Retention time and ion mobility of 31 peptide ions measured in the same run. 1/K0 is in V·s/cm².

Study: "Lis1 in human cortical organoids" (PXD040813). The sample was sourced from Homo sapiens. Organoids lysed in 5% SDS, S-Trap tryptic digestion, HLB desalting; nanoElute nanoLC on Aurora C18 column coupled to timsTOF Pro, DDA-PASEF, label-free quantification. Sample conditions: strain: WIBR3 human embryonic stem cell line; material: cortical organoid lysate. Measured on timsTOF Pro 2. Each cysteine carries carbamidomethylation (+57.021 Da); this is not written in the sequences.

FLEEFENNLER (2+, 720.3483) RT 56.2 min; 1/K0 = 0.947
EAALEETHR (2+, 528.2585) RT 4.3 min; 1/K0 = 0.823
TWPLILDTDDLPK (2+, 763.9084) RT 76.6 min; 1/K0 = 1.024
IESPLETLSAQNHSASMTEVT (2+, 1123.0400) RT 60.0 min; 1/K0 = 1.166
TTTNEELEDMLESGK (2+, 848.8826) RT 53.9 min; 1/K0 = 1.031
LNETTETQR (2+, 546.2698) RT 4.4 min; 1/K0 = 0.828
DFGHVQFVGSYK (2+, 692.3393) RT 44.1 min; 1/K0 = 0.944
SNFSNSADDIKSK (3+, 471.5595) RT 11.8 min; 1/K0 = 0.734
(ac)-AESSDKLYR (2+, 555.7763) RT 18.0 min; 1/K0 = 0.862
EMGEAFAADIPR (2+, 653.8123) RT 50.4 min; 1/K0 = 0.916
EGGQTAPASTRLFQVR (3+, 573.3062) RT 35.4 min; 1/K0 = 0.850
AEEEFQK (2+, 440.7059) RT 6.4 min; 1/K0 = 0.753
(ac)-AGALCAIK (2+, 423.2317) RT 24.4 min; 1/K0 = 0.741
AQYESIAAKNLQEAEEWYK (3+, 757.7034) RT 59.3 min; 1/K0 = 0.885
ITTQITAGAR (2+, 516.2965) RT 18.6 min; 1/K0 = 0.802
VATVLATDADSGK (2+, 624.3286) RT 23.6 min; 1/K0 = 0.873
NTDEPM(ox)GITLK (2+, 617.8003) RT 28.2 min; 1/K0 = 0.866
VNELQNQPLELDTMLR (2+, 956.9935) RT 64.9 min; 1/K0 = 1.104
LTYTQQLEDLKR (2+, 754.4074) RT 37.7 min; 1/K0 = 1.009
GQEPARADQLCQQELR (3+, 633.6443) RT 24.6 min; 1/K0 = 0.816
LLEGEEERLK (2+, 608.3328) RT 23.4 min; 1/K0 = 0.914
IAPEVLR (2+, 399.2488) RT 24.7 min; 1/K0 = 0.761
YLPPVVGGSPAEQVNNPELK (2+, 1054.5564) RT 53.7 min; 1/K0 = 1.128
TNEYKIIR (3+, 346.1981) RT 14.2 min; 1/K0 = 0.691
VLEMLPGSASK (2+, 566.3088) RT 38.9 min; 1/K0 = 0.856
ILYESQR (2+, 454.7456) RT 13.9 min; 1/K0 = 0.796
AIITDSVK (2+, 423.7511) RT 21.0 min; 1/K0 = 0.743
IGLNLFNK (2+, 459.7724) RT 52.6 min; 1/K0 = 0.766
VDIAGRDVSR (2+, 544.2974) RT 17.1 min; 1/K0 = 0.854
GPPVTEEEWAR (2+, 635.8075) RT 32.6 min; 1/K0 = 0.882
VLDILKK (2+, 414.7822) RT 25.8 min; 1/K0 = 0.741